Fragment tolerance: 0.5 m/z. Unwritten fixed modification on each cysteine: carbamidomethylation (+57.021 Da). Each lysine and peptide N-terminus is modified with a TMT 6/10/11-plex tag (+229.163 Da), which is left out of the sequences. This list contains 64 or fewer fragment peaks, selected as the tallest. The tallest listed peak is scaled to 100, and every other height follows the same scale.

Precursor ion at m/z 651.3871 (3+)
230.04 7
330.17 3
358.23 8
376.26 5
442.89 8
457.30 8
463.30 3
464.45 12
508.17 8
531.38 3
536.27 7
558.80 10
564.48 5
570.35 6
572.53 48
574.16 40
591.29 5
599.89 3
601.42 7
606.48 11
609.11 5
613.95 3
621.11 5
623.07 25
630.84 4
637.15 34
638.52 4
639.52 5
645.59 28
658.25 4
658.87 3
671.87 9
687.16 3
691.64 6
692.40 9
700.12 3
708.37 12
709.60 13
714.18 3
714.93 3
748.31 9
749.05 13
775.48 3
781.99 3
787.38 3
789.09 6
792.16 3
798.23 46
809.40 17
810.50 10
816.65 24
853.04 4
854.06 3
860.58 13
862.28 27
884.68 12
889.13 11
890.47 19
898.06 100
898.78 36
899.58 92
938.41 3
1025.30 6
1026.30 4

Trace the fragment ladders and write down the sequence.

Taking the precursor at m/z 651.3871 with its charge of 3+, we get a neutral mass of 1951.139 Da.

The y ions, taken from the C-terminus, build up from water plus a proton (19.018):
y1 376.26: +357.24 = K(+229.16)
y2 536.27: +160.01 = C(+57.02)
y3 637.15: +100.88 = T
y4 708.37: +71.22 = A
y5 809.40: +101.03 = T
y6 938.41: +129.01 = E
From: last y ion; to: whole peptide (MH+); difference: 1013.74 = an open gap

b ladder, read from the N-terminal end, beginning with a proton (1.007):
b1 358.23: +357.22 = Q with the terminal +229.16
b2 457.30: +99.07 = V
b3 570.35: +113.05 = L/I

Across the two ladders, b 570.35 to the complement of y 938.41: 444.39 = a mass that would fit K(+229.16) + S

What the steps support is QVL(444.39 Da)ETATCK; they leave the rest open. Each L may be isoleucine.

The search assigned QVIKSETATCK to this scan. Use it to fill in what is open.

The gap of 444.39 is K[TMT6plex]S, calculated 444.290.
The whole peptide comes to 1951.138 Da, against 1951.139 measured.

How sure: 99%
Assigned peaks: a1 330.17 | b1 358.23 | y1 376.26 | b2 457.30 | b4++ 464.45 | y2 536.27 | b3 570.35 | b6++ 572.53 | b7++ 623.07 | y3 637.15 | precursor-H2O+++ 645.59 | y4 708.37 | y9++ 748.31 | y10++ 798.23 | y5 809.40 | y5 iso1 810.50 | a4 899.58 | y6 938.41